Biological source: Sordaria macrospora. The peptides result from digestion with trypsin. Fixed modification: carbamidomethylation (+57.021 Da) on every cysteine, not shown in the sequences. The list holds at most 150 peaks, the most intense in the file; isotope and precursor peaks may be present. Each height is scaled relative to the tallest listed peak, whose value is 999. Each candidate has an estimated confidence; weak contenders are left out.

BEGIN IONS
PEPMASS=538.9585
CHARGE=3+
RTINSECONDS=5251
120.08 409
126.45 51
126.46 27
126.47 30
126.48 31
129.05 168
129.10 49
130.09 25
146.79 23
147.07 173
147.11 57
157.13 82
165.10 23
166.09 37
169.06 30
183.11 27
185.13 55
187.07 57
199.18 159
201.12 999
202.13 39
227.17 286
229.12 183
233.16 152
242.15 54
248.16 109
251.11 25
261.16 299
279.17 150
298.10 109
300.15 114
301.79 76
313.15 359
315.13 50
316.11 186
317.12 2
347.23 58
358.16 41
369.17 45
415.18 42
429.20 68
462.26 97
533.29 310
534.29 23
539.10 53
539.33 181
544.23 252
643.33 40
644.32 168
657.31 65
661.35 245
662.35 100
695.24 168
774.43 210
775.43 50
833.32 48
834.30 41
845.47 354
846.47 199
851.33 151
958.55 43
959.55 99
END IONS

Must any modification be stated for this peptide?
None to report.

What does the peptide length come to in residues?
15 residues in total.

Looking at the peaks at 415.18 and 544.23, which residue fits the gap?
A gap of 129.05 fits glutamate (E), residue mass 129.04.

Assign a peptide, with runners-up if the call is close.
DIEGEIIALQADVTK
Estimated confidence: very strong

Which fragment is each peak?
129.10 y1-H2O, 130.09 y1-NH3, 147.11 y1, 157.13 internal IA-CO, 169.06 internal EG-H2O, 185.13 internal IA, 187.07 internal EG, 199.18 internal II-CO, 201.12 a2, 202.13 a2 13C, 227.17 internal II, 229.12 b2, 242.15 internal LQ, 248.16 y2, 298.10 internal EGE-H2O, 300.15 internal IEG, 315.13 internal QAD, 316.11 internal EGE, 317.12 internal EGE 13C, 347.23 y3, 358.16 b3, 415.18 b4, 429.20 internal IEGE, 462.26 y4, 533.29 y5, 534.29 y5 13C, 544.23 b5, 643.33 y6-H2O, 644.32 y6-NH3, 657.31 b6, 661.35 y6, 662.35 y6 13C, 774.43 y7, 775.43 y7 13C, 845.47 y8, 846.47 y8 13C, 958.55 y9

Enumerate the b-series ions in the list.
b2, b3, b4, b5 and b6.

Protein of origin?
Uncharacterized protein (SMACR_06851, A0A8S8ZPC3), residues 135 to 149.

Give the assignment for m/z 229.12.
m/z 229.12 is identified as b2, representing the first 2 residues (DI), charge 1+.

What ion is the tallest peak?
The ion at m/z 201.12 is a2, corresponding to the first 2 residues (DI), charge 1+, minus CO.